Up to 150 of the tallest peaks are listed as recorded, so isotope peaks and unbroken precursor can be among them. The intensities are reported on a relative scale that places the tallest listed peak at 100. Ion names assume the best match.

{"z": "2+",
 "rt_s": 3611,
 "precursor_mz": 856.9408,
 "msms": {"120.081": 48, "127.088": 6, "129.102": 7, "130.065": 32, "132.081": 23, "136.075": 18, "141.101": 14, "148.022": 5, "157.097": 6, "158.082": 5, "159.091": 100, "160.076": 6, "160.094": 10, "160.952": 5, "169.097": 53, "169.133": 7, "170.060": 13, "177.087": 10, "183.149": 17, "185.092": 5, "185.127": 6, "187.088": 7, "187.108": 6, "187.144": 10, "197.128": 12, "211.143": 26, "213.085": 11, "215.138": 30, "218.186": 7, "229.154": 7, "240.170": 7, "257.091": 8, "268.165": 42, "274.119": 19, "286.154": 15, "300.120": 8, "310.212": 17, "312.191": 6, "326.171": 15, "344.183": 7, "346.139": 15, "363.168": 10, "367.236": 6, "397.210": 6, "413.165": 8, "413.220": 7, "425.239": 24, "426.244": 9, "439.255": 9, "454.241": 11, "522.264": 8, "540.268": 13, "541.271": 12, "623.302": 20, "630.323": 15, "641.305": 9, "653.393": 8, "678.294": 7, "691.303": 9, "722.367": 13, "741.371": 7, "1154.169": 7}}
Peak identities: 177.087: y2 | 363.168: y3 | 630.323: y6 | 344.183: b3 | 653.393: b6 | 326.171: b3-H2O | 215.138: a2 | 268.165: int. VPA | 310.212: int. PLV | 312.191: int. ITP | 367.236: int. VPAV | 425.239: int. PLVD | 540.268: int. PLVDD | 159.091: imm(W) | 160.094: imm(W) M+1 | 426.244: int. PLVD M+1
Matches:
  EITPLVDDTVPAVWSA (likely)
Neutral mass: 1711.867 Da

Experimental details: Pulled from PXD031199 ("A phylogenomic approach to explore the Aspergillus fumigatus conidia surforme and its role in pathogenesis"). Sample conditions: material: conidial surface peptides (trypsin shaving); medium: potato dextrose agar. The protease here was trypsin. Instrument for these spectra: Q Exactive HF.